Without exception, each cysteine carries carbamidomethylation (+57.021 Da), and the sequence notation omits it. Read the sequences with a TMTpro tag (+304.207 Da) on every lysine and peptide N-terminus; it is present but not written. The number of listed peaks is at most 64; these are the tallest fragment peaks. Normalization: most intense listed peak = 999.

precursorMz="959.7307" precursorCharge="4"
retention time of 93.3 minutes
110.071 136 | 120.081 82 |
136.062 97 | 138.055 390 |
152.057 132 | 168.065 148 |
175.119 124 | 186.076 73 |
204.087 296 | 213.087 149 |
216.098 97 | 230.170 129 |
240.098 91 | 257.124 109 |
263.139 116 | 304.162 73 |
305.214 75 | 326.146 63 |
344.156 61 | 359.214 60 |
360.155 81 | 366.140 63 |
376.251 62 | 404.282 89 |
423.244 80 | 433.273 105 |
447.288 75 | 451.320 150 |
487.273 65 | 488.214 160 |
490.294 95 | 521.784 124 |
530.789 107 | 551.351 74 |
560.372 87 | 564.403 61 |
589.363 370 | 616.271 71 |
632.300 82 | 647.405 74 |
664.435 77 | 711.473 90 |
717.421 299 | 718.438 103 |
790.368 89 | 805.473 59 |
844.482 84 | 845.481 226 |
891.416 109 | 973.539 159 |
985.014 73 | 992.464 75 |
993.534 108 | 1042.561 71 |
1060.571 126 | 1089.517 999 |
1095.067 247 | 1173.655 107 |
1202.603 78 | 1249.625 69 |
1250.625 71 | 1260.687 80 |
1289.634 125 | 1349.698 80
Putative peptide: QGVQQQSLSQQGSLSAPDFQQSLPTTSAAQEER - high
PTMs: only the fixed ones; Calculated mass: 3834.8945 Da; Explained intensity: 53%; Bonds covered: 18 of 32; Residues the ladder does not order: Q10-Q21, S27-A28, A29-E31
Interpreted peaks: Imm-F at 120.081, y1 at 175.119, internal PD at 213.087, internal QS at 216.098, internal QQ at 257.124, y2 at 304.162, cleaved tag at 305.214, internal QQS-18 at 326.146, internal QQS at 344.156, internal PDF at 360.155, b1 at 433.273, internal PDFQ at 488.214, b2 at 490.294, b3 at 589.363, internal PDFQQ at 616.271, y5 at 632.300, b4 at 717.421, y7 at 790.368, b5 at 845.481, y8 at 891.416, b6 at 973.539, y9 at 992.464, b7-18 at 1042.561, b7 at 1060.571, y10 at 1089.517, b8 at 1173.655, y11 at 1202.603, b9 at 1260.687, y12 at 1289.634

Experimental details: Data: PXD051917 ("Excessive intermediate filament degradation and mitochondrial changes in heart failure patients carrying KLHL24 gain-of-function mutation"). Species of origin: Homo sapiens. Digestion: trypsin. Spectra were recorded on Orbitrap Exploris 480 using HCD fragmentation.